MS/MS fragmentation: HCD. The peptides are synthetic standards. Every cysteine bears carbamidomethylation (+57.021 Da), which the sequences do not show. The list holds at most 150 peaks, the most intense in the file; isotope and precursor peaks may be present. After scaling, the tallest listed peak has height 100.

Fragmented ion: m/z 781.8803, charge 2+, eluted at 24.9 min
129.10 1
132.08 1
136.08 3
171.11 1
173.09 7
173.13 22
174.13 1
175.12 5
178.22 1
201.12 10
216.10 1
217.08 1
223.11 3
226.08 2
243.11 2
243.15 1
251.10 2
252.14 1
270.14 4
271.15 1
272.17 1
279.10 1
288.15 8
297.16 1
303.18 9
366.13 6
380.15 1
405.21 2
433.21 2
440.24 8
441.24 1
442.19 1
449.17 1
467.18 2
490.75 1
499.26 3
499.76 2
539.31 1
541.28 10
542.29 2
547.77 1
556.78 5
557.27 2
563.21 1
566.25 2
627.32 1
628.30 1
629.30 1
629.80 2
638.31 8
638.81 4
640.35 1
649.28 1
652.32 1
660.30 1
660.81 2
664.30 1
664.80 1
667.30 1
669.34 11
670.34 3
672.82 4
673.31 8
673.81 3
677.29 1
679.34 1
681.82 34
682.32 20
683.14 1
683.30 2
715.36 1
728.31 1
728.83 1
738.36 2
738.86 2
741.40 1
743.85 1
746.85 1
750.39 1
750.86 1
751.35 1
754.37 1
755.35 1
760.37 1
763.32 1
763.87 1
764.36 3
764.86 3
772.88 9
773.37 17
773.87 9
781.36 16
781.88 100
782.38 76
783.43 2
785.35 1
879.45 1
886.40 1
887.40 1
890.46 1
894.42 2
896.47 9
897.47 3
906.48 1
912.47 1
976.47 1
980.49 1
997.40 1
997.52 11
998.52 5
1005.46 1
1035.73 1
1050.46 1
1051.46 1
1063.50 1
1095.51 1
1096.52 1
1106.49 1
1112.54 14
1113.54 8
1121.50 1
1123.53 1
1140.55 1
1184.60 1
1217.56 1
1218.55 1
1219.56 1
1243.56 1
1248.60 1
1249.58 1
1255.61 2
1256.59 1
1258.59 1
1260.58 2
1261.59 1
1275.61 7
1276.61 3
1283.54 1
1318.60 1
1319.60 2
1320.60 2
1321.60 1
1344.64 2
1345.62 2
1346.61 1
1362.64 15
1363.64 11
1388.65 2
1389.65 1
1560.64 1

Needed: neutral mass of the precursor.
From (m/z − 1.00728) × 2 we get 1561.746 Da.

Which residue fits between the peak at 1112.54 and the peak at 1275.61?
The observed gap, 163.07, agrees with the residue mass of tyrosine (Y), 163.06.

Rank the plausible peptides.
1) SISYDTNLQTHQR [confident]

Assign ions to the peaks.
136.08 [imm Y] | 173.13 [a2+] | 174.13 [a2+ isotope] | 175.12 [y1+] | 201.12 [b2+] | 216.10 [int. TN] | 217.08 [int. DT] | 223.11 [int. SY-CO] | 251.10 [int. SY] | 270.14 [b3-H2O+] | 271.15 [b3-H2O+ isotope] | 279.10 [int. YD] | 288.15 [b3+] | 303.18 [y2+] | 366.13 [int. SYD] | 380.15 [int. YDT] | 433.21 [b4-H2O+] | 440.24 [y3+] | 441.24 [y3+ isotope] | 467.18 [int. SYDT] | 490.75 [y8-NH3++] | 499.26 [y8++] | 499.76 [y8++ isotope] | 541.28 [y4+] | 542.29 [y4+ isotope] | 547.77 [y9-H2O++] | 556.78 [y9++] | 557.27 [y9++ isotope] | 566.25 [b5+] | 629.30 [y10-H2O++] | 629.80 [y10-NH3++] | 638.31 [y10++] | 638.81 [y10++ isotope] | 649.28 [b6-H2O+] | 652.32 [y5-NH3+] | 667.30 [b6+] | 669.34 [y5+] | 670.34 [y5+ isotope] | 672.82 [y11-H2O++] | 673.31 [y11-NH3++] | 673.81 [y11-NH3++ isotope] | 681.82 [y11++] | 682.32 [y11++ isotope] | 738.36 [y12++] | 738.86 [y12++ isotope] | 763.32 [b7-H2O+] | 772.88 [precursor-H2O++] | 773.37 [precursor-NH3++] | 773.87 [precursor-NH3++ isotope] | 781.88 [precursor++] | 782.38 [precursor++ isotope] | 879.45 [y7-NH3+] | 894.42 [b8+] | 896.47 [y7+] | 897.47 [y7+ isotope] | 980.49 [y8-NH3+] | 997.52 [y8+] | 998.52 [y8+ isotope] | 1005.46 [b9-NH3+] | 1095.51 [y9-NH3+] | 1096.52 [y9-NH3+ isotope] | 1106.49 [b10-NH3+] | 1112.54 [y9+] | 1113.54 [y9+ isotope] | 1123.53 [b10+] | 1243.56 [b11-NH3+] | 1258.59 [y10-NH3+] | 1260.58 [b11+] | 1261.59 [b11+ isotope] | 1275.61 [y10+] | 1276.61 [y10+ isotope] | 1345.62 [y11-NH3+] | 1362.64 [y11+] | 1363.64 [y11+ isotope] | 1388.65 [b12+] | 1389.65 [b12+ isotope]